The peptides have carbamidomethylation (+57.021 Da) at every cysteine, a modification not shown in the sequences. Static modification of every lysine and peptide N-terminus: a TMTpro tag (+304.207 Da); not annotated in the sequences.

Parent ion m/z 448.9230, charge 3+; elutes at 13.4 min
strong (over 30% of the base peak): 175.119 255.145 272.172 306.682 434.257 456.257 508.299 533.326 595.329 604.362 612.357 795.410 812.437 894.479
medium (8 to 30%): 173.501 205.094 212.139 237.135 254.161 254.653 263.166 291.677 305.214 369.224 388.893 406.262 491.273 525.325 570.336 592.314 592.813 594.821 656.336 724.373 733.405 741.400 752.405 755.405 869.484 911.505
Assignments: 175.119 = y1 +R, 272.172 = y2 +P, 525.325 = y4 +PR, 263.166 = y4(2+), 612.357 = y5 +S, 306.682 = y5(2+), 741.400 = y6 +E, 812.437 = y7 +A, 911.505 = y8 +V, 456.257 = y8(2+), 434.257 = b1 +E, 533.326 = b2 +V, 604.362 = b3 +A, 733.405 = b4 +E, 254.161 = y2-H2O, 255.145 = y2-NH3, 508.299 = y4-NH3, 254.653 = y4-NH3(2+), 595.329 = y5-NH3, 724.373 = y6-NH3, 795.410 = y7-NH3, 894.479 = y8-NH3, 406.262 = a1, 305.214 = tag ion
Sequence: EVAESPRPR (99%)
Molecular formula: C51[13C]7H98N16[15N]2O18 | Theoretical neutral mass: 1343.7482 Da | Precursor mass error: -0.8 ppm | Backbone bonds with an ion: 7 of 8 | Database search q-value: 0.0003 | Observed mass: 1343.747 Da | Residues whose order the peaks leave open: P6-R7

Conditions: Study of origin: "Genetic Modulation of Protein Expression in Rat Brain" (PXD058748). Organism(s): Rattus norvegicus. Experimental condition: material: whole brain. Proteins were digested with trypsin. Precursors were fragmented using HCD; instrument: Orbitrap Fusion.